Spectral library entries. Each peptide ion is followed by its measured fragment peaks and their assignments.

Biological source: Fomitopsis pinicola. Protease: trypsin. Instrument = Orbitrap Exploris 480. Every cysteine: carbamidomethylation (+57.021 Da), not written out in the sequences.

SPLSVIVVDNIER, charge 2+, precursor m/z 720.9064
120.080|77
129.102|113
136.076|78
147.114|66
170.057|34
171.076|47
175.119|68 = y1
185.092|64 = b2
187.144|50
189.087|141
201.087|64
217.082|222
226.525|68
226.556|1000
229.118|53
280.165|39 = b3-H2O
298.178|42 = b3
346.126|115
390.199|76
503.280|43
543.225|35
650.355|102
745.386|72 = y6
779.388|132
805.402|41
827.470|55
844.460|100 = y7
878.459|116
957.535|125 = y8
1025.525|83
1026.554|47
1143.637|77 = y10
Match probability: 0.99